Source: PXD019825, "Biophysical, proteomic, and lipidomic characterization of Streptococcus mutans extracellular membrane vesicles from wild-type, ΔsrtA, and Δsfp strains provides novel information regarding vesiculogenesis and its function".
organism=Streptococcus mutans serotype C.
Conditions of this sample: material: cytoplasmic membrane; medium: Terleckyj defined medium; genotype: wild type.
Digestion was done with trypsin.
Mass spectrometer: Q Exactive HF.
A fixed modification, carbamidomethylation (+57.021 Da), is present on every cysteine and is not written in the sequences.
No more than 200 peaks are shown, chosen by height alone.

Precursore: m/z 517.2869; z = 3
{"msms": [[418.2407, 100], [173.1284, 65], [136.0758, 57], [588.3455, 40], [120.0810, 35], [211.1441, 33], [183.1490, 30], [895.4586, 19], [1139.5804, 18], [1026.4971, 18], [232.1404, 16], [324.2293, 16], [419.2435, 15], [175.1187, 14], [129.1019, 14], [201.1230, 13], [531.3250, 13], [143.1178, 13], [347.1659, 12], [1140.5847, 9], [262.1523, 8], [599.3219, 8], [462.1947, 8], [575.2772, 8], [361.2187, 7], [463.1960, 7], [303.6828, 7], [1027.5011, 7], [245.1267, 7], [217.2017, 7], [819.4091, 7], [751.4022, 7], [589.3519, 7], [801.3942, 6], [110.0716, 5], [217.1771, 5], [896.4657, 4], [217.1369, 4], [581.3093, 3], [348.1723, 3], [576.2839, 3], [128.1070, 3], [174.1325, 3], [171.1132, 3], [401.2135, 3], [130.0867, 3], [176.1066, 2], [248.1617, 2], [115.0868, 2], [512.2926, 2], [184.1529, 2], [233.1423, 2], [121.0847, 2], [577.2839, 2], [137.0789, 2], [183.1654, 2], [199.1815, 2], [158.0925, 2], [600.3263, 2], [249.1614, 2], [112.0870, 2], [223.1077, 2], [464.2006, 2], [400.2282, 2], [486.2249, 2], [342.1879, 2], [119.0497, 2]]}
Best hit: SIPIIMGSYGIGVSR
Estimated confidence: high
Modified residues: none | Molecular formula: C69H116N18O20S | Calculated monoisotopic mass: 1548.8334 Da | Error: +3.5 ppm | Bond coverage: 11 of 14 | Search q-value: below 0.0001 | Precursor neutral mass: 1548.839 Da | Order taken from the database: S1-I2, P3-I4, G7-S8
Ions assigned:
imm(R-17) 112.0870
imm(Y) 136.0758
imm(Y)+i 137.0789
internal GI-28 143.1178
y1-17 158.0925
internal GI 171.1132
a2 173.1284
a2+i 174.1325
y1 175.1187
internal IP-28 183.1490
internal IP-28+i 184.1529
b2 201.1230
internal IP 211.1441
y2-17 245.1267
y2 262.1523
internal IPI 324.2293
y3 361.2187
y4-18 400.2282
y4-17 401.2135
y4 418.2407
y4+i 419.2435
internal PIIMG 512.2926
y5 531.3250
y6 588.3455
y6+i 589.3519
internal PIIMGS 599.3219
internal PIIMGS+i 600.3263
y7 751.4022
y9 895.4586
y9+i 896.4657
y10 1026.4971
y10+i 1027.5011
y11 1139.5804
y11+i 1140.5847